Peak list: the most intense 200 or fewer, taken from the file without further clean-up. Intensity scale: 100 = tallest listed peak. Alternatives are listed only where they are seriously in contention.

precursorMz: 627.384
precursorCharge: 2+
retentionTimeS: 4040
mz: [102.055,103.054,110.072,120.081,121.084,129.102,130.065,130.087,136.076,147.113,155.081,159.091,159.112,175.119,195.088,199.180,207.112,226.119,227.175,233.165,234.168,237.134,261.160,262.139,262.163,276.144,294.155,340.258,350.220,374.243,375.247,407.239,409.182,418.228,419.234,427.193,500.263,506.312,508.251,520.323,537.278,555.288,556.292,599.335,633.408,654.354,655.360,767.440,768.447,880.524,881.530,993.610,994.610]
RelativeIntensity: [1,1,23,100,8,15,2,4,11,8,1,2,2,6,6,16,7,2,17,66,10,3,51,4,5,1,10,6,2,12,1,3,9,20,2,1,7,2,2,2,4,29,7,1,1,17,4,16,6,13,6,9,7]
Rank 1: FLLLIVHGVDK (prob. 99%)
Chemical formula: C61H100N14O14
Calculated monoisotopic mass: 1252.7543 Da
Matched intensity: 91%
Bonds covered: 8 of 10
Observed mass: 1252.753 Da
What each peak is:
m/z 120.081: immonium F
m/z 233.165: a2
m/z 261.160: b2
m/z 555.288: y5
m/z 110.072: immonium H
m/z 418.228: y4
m/z 227.175: internal LL
m/z 654.354: y6
m/z 767.440: y7
m/z 199.180: internal LL-CO
m/z 129.102: y1-H2O
m/z 880.524: y8
m/z 374.243: b3
m/z 234.168: a2 M+1
m/z 294.155: internal VHG
m/z 993.610: y9
m/z 409.182: internal HGVD
m/z 147.113: y1
m/z 121.084: immonium F M+1
m/z 556.292: y5 M+1
m/z 994.610: y9 M+1
m/z 195.088: internal HG
m/z 340.258: internal LLL
m/z 881.530: y8 M+1
m/z 768.447: y7 M+1
m/z 262.163: b2 M+1
m/z 262.139: y2
m/z 130.087: y1-NH3
m/z 655.360: y6 M+1
m/z 537.278: y5-H2O
m/z 237.134: internal VH
m/z 407.239: internal IVHG
m/z 350.220: internal IVH
m/z 419.234: y4 M+1
m/z 375.247: b3 M+1

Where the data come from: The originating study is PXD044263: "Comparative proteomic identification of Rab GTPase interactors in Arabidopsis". The sample under study is from Arabidopsis thaliana. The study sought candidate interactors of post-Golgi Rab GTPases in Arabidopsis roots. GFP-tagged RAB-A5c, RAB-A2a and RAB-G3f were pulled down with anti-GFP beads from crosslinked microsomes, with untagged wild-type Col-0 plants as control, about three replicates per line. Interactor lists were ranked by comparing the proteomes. Conditions of this sample: strain: Col-0; material: roots; treatment: naphthyl acetic acid; dose: 5 µM; time: 3 days after treatment (17 days growth); medium: 0.3x Murashige and Skoog, 1% sucrose, liquid; extract: anti-GFP co-immunoprecipitation of crosslinked microsomes. Proteins were digested with trypsin. Instrument = Q Exactive.